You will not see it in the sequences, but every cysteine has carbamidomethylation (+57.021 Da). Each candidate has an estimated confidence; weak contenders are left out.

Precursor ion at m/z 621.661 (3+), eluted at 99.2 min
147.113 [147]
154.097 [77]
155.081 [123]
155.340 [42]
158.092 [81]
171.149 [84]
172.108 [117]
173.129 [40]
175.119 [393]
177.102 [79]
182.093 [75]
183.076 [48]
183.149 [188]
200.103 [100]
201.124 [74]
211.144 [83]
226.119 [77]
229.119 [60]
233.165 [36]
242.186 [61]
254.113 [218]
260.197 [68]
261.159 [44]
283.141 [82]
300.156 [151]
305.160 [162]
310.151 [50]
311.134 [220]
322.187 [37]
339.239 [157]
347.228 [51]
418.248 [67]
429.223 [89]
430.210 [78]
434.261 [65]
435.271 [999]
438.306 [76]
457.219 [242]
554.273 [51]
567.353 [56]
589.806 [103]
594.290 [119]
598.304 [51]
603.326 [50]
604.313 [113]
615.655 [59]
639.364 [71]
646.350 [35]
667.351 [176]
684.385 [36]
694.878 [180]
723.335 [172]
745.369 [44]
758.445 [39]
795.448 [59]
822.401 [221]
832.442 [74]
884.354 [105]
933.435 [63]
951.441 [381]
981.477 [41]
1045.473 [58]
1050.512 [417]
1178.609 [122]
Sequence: QAAGFPLKVEVECSSLK (high)
Modified residues: only the fixed ones
Calculated monoisotopic mass: 1861.9608 Da
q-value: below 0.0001
Source protein: Nicotinate-nucleotide pyrophosphorylase [carboxylating] (Qprt, Q5I0M2)
Assigned peaks: {"y1": 147.113, "a2": 172.108, "internal-SL-28": 173.129, "b2-18": 182.093, "b2-17": 183.076, "internal-PL-28": 183.149, "b2": 200.103, "internal-SL": 201.124, "internal-PL": 211.144, "internal-VE": 229.119, "y2-18": 242.186, "b3-17": 254.113, "y2": 260.197, "b4-18": 310.151, "b4-17": 311.134, "internal-PLK": 339.239, "y3": 347.228, "y4": 434.261, "internal-PLKV": 438.306, "b5-18": 457.219, "b6-18": 554.273, "internal-PLKVE": 567.353, "y10^2+": 589.806, "y5": 594.290, "prec-18^3+": 615.655, "y11^2+": 646.350, "b7-18": 667.351, "y12^2+": 694.878, "y6": 723.335, "b8-18": 795.448, "y7": 822.401, "y15^2+": 832.442, "y8-18": 933.435, "y8": 951.441, "y9": 1050.512, "y10": 1178.609}

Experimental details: Organism of origin: Rattus norvegicus. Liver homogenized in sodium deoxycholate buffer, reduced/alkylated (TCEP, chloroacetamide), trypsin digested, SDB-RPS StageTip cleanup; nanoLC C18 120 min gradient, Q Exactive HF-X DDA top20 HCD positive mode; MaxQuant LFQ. Recorded for this sample: strain: Sprague-Dawley; material: liver; treatment: disulfiram; dose: 100 mg/kg body weight; medium: standard diet; time: 12 weeks. Digestion enzyme: trypsin. Fragmentation was done with HCD.